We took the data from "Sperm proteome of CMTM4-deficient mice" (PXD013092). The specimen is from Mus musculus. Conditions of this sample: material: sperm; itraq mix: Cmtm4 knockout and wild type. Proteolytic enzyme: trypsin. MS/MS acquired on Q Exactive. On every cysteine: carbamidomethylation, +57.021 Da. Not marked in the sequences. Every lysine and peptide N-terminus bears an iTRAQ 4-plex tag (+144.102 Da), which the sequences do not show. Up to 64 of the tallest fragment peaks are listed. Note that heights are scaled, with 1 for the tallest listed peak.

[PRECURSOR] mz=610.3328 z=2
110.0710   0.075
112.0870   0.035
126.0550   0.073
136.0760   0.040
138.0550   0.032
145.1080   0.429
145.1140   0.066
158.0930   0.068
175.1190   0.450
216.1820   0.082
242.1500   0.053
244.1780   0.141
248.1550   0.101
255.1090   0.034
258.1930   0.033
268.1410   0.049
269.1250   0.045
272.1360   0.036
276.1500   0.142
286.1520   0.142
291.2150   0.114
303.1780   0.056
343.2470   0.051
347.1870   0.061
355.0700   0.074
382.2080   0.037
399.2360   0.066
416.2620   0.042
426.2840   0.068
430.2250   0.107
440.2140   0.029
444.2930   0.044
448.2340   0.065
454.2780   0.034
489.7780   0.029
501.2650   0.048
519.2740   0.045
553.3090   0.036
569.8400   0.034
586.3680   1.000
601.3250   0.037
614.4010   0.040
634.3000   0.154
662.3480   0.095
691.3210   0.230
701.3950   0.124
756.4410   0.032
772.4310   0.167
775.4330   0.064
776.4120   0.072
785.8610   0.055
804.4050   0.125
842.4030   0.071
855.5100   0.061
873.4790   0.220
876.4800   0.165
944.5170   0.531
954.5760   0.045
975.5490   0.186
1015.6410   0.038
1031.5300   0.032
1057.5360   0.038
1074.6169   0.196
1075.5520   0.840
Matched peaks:
175.12 → y1+ +R
303.18 → y2+ +Q
416.26 → y3+ +I
586.37 → y5+ +GL
701.40 → y6+ +D
772.43 → y7+ +A
873.48 → y8+ +T
944.52 → y9+ +A
276.15 → b1+ +M
347.19 → b2+ +A
448.23 → b3+ +T
519.27 → b4+ +A
634.30 → b5+ +D
691.32 → b6+ +G
804.41 → b7+ +L
158.09 → y1-NH3+
286.15 → y2-NH3+
399.24 → y3-NH3+
430.23 → b3-H2O+
501.27 → b4-H2O+
248.16 → a1+
776.41 → a7+
601.33 → parent-H2O++
242.15 → internal IQ
112.09 → immonium R-NH3
145.11 → intact tag
Candidates:
1) MATADGLIQR (99%)
PTMs: only the fixed ones; Elemental formula: C48[13C]3H90N15[15N]O16S; Calculated mass: 1218.6512 Da; Intensity explained: 59%; Bonds covered: 9 of 9; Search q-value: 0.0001; Precursor neutral mass: 1218.651 Da; Termini: one end was not made by the enzyme